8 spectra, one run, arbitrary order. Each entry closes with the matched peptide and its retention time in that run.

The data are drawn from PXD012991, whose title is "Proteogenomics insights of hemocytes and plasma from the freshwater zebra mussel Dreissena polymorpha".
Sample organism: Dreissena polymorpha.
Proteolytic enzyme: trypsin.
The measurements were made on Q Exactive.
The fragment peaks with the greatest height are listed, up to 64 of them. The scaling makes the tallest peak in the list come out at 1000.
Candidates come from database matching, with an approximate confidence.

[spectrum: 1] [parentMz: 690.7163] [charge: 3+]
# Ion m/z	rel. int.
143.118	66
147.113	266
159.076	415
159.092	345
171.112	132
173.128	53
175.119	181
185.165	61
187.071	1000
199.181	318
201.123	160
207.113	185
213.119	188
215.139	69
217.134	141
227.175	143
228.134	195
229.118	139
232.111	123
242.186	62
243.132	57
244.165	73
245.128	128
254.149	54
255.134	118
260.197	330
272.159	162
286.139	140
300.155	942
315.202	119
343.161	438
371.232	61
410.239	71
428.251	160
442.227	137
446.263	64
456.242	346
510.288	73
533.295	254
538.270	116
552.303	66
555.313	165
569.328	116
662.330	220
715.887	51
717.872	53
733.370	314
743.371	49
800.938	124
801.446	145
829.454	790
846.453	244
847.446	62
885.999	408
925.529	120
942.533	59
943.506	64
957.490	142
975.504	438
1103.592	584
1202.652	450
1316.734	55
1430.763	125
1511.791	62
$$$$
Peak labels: 143.118 int(LG-CO) | 147.113 y1 | 159.076 a2 | 171.112 int(LG) | 187.071 b2 | 199.181 int(LL-CO) | 201.123 int(LD-CO) | 215.139 int(EL-CO) | 227.175 int(LL) | 228.134 int(LGG) | 229.118 int(LD) | 242.186 y2-H2O | 243.132 int(EL) | 260.197 y2 | 272.159 a3 | 286.139 int(GLD) | 300.155 b3 | 343.161 int(GGLD) | 371.232 y3-H2O | 428.251 y4-H2O | 446.263 y4 | 533.295 y5 | 552.303 y10++ | 662.330 y6 | 715.887 y13++ | 733.370 y7 | 800.938 y15++ | 801.446 y15++ M+1 | 829.454 y16++ | 846.453 y8 | 885.999 y17++ | 942.533 y18++ | 957.490 y9-H2O | 975.504 y9 | 1103.592 y10 | 1202.652 y11 | 1430.763 y13
Rank 1: GELLGGLDIVKELAESGELK
Confidence in the match: 0.99
Not ruled out: -
Retention time: 83.8 min

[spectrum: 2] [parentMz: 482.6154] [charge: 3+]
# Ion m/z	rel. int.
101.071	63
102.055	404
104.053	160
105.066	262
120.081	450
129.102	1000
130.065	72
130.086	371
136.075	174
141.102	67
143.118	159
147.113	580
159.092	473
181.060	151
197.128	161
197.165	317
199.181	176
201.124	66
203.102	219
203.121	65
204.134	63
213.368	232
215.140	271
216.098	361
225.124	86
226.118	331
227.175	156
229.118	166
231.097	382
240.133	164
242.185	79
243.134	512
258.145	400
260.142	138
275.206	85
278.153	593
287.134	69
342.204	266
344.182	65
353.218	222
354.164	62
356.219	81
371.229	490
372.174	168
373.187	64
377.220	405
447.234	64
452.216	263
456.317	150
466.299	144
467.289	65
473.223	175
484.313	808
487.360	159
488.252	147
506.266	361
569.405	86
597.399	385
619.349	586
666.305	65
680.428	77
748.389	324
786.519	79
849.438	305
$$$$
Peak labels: 102.055 E immonium | 104.053 M immonium | 129.102 y1-H2O | 130.086 y1-NH3 | 147.113 y1 | 197.128 int(IT-H2O) | 199.181 int(LL-CO) | 201.124 int(EV-CO) | 203.102 int(TE-CO) | 215.140 int(IT) | 225.124 int(EL-H2O) | 227.175 int(LL) | 229.118 int(EV) | 231.097 int(TE) | 240.133 b2-H2O | 243.134 int(EL) | 258.145 b2 | 260.142 y2-H2O | 278.153 y2 | 342.204 int(IEV) | 344.182 int(ITE) | 353.218 b3-H2O | 354.164 int(EIE-H2O) | 356.219 int(ELL) | 371.229 b3 | 372.174 int(EIE) | 377.220 y3 | 456.317 a4 | 466.299 b4-H2O | 467.289 b4-NH3 | 473.223 int(TEIE) | 484.313 b4 | 488.252 y4-H2O | 506.266 y4 | 569.405 a5 | 597.399 b5 | 619.349 y5 | 680.428 b6-H2O | 748.389 y6 | 849.438 y7
Rank 1: KELLITEIEVMK
Confidence in the match: 0.99
Not ruled out: -
Retention time: 65.2 min

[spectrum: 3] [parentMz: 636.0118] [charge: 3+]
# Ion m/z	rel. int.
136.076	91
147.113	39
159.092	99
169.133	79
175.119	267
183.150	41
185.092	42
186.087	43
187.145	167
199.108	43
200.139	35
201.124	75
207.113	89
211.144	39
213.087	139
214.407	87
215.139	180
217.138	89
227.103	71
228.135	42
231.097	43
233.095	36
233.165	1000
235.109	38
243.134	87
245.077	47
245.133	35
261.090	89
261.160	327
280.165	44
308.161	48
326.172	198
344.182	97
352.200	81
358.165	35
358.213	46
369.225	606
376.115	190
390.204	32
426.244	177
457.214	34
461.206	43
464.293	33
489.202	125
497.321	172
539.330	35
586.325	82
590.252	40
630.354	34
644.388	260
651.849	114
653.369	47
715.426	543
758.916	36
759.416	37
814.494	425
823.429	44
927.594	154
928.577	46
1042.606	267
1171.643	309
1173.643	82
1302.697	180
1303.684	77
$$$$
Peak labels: 175.119 y1 | 187.145 int(TL-CO) | 213.087 int(ET-H2O) | 215.139 int(TL) | 217.138 int(LM-CO) | 231.097 int(ET) | 233.095 int(ME-CO) | 233.165 a2 | 243.134 int(LE) | 245.077 int(ED) | 245.133 int(LM) | 261.090 int(ME) | 261.160 b2 | 326.172 int(LET-H2O) | 344.182 int(LET) | 352.200 y3-NH3 | 358.213 y6++ | 369.225 y3 | 376.115 int(MED) | 390.204 b3 | 464.293 y8++ | 489.202 int(LMED) | 497.321 y4 | 586.325 y10++ | 644.388 y5 | 651.849 y11++ | 715.426 y6 | 758.916 y13++ | 759.416 y13++ M+1 | 814.494 y7 | 823.429 y14++ | 1042.606 y9 | 1171.643 y10 | 1302.697 y11
Rank 1: FLETLMEDIVAFKPPR
Confidence in the match: 0.99
Not ruled out: -
Retention time: 84.8 min

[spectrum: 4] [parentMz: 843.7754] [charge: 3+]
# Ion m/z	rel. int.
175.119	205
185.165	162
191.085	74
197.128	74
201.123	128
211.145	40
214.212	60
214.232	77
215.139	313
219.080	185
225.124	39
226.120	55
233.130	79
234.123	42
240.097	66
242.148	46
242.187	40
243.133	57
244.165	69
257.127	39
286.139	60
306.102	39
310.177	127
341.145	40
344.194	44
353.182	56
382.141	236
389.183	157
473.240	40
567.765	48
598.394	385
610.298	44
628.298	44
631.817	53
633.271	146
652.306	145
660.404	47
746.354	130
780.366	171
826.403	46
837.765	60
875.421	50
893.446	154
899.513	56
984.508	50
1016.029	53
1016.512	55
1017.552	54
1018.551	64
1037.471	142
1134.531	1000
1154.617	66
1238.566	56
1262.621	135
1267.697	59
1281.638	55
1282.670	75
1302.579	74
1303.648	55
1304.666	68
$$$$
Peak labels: 215.139 a2 | 225.124 b2-H2O | 242.148 int(LQ) | 242.187 int(KL) | 243.133 b2 | 257.127 int(QQ) | 286.139 int(LDG) | 310.177 y2 | 353.182 b3-H2O | 389.183 int(PYQ) | 473.240 y3 | 567.765 y8++ | 628.298 b5 | 631.817 y9++ | 633.271 y4 | 746.354 y5 | 837.765 precursor-H2O+++ | 984.508 b8 | 1016.029 y16++ | 1037.471 y7 | 1134.531 y8 | 1154.617 b10 | 1262.621 y9 | 1267.697 b11
Rank 1: ELQQEKLDGLIKPYQLC[+57.0215]YYK
Confidence in the match: 0.99
Not ruled out: -
Retention time: 65.5 min

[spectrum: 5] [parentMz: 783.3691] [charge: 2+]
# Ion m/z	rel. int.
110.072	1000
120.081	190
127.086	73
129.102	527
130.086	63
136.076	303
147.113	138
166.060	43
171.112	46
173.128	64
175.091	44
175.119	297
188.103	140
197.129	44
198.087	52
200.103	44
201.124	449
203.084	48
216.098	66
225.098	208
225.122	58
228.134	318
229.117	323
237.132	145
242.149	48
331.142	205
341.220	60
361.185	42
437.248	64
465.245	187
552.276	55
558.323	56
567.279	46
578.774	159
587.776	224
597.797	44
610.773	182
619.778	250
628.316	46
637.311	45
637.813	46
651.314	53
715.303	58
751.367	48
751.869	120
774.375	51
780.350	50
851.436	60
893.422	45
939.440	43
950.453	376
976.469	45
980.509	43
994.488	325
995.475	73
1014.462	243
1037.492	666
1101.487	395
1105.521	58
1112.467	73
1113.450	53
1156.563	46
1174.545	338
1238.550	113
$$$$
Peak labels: 110.072 H immonium | 136.076 Y immonium | 171.112 int(GL) | 175.119 y1 | 201.124 a2 | 225.098 int(HS) | 229.117 b2 | 237.132 int(VH) | 437.248 a4 | 465.245 b4 | 552.276 b5 | 587.776 y10-CH4SO++ | 610.773 y10-H2O++ | 619.778 y10++ | 651.314 y5-CH4SO | 715.303 y5 | 751.367 precursor-CH4SO++ | 780.350 y6-CH4SO | 851.436 b8 | 950.453 y8-CH4SO | 1014.462 y8 | 1037.492 y9-CH4SO | 1101.487 y9 | 1174.545 y10-CH4SO | 1238.550 y10
Rank 1: DIVHSGLEYTM[+15.9949]ER
Confidence in the match: 0.99
Not ruled out: -
Retention time: 50.1 min

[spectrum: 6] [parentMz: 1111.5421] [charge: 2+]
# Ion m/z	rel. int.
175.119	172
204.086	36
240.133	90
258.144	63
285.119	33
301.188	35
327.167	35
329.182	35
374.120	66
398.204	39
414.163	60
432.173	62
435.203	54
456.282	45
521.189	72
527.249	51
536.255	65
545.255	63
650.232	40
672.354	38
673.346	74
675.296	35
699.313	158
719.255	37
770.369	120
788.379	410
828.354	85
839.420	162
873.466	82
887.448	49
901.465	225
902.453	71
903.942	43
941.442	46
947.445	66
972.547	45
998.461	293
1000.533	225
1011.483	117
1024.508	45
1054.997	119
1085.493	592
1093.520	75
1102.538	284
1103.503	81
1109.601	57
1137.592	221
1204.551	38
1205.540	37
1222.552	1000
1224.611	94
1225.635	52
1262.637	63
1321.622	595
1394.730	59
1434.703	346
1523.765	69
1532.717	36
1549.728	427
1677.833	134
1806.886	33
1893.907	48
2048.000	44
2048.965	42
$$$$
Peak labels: 175.119 y1 | 240.133 b3-H2O | 258.144 b3 | 301.188 a4 | 329.182 b4 | 398.204 b5-H2O | 435.203 y3 | 456.282 int(KDIV) | 527.249 b6-H2O | 536.255 y4 | 545.255 b6 | 673.346 b7 | 699.313 y5 | 770.369 b8-H2O | 788.379 b8 | 828.354 y6 | 839.420 y14++ | 873.466 a9 | 901.465 b9 | 903.942 y15++ | 941.442 y7 | 947.445 y16++ | 998.461 y8 | 1000.533 b10 | 1011.483 y18++ | 1054.997 y19++ | 1085.493 y9 | 1102.538 precursor-H2O++ | 1109.601 a11 | 1137.592 b11 | 1204.551 y10-H2O | 1205.540 y10-NH3 | 1222.552 y10 | 1224.611 b12 | 1321.622 y11 | 1394.730 b14 | 1434.703 y12 | 1523.765 b15 | 1532.717 y13-NH3 | 1549.728 y13 | 1677.833 y14 | 1806.886 y15 | 1893.907 y16
Rank 1: ISGASEKDIVHSGLEYTMER
Confidence in the match: 0.99
Not ruled out: -
Retention time: 52.6 min

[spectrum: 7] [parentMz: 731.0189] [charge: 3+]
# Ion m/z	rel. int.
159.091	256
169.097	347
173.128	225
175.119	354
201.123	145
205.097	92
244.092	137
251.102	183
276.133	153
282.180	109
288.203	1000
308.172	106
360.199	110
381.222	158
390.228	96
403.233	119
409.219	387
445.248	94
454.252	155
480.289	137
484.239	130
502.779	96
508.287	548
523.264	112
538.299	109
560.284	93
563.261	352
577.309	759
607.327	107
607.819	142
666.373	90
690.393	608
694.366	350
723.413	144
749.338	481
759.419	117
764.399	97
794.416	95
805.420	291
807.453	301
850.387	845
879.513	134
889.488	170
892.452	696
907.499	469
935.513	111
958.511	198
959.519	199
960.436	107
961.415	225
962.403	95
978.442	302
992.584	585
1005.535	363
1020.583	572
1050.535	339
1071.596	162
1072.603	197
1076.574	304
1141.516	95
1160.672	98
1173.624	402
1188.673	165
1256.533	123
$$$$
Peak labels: 159.091 W immonium | 173.128 a2 | 175.119 y1 | 201.123 b2 | 244.092 int(QD) | 288.203 y2 | 308.172 int(AHV) | 381.222 a4 | 403.233 y3 | 409.219 b4 | 480.289 a5 | 508.287 b5 | 563.261 y4 | 666.373 a6 | 694.366 b6 | 749.338 y5 | 807.453 b7 | 850.387 y6 | 935.513 b8 | 960.436 y14++ | 961.415 y7-NH3 | 978.442 y7 | 1050.535 b9 | 1141.516 y8 | 1256.533 y9
Rank 1: SLAHVWLQDYQTWC[+57.0215]DLR
Confidence in the match: 0.99
Not ruled out: -
Further peaks fit a co-eluting peptide: IPQIRDPSLPALSDLPASFR [z=3] - 577.309 y5 | 690.393 y6 | 723.413 b6 | 805.420 y7 | 892.452 y8 | 907.499 b8 | 1005.535 y9 | 1020.583 b9 | 1076.574 y10 | 1173.624 y11 | 1188.673 b11
Retention time: 76.7 min

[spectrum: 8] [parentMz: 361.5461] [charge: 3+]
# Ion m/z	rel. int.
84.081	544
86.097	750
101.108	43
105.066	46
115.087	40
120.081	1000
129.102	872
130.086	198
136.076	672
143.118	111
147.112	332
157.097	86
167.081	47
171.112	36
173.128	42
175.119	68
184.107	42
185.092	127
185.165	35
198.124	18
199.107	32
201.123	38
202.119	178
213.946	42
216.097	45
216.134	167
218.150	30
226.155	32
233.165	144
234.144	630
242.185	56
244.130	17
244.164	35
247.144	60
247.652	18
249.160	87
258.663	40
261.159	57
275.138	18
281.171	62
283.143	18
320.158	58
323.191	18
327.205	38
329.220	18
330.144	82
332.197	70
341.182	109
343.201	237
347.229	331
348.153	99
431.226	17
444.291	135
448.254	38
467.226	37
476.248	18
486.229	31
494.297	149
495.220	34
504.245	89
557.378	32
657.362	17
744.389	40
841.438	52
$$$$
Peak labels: 84.081 K-NH3 immonium | 86.097 L/I immonium | 101.108 K immonium | 120.081 F immonium | 129.102 y1-H2O | 130.086 y1-NH3 | 136.076 Y immonium | 147.112 y1 | 157.097 int(PS-CO) | 167.081 int(PS-H2O) | 173.128 int(LS-CO) | 185.092 int(PS) | 201.123 int(LS) | 216.134 y2-H2O | 226.155 int(KP) | 233.165 int(FL-CO) | 234.144 y2 | 242.185 b2 | 247.652 y4++ | 261.159 int(FL) | 329.220 y3-H2O | 330.144 int(PSY-H2O) | 347.229 y3 | 348.153 int(PSY) | 476.248 int(KPSY) | 494.297 y4 | 495.220 int(PSYF) | 657.362 y5 | 744.389 y6 | 841.438 y7
Rank 1: LKPSYFLSK
Confidence in the match: 0.99
Not ruled out: -
Retention time: 41.4 min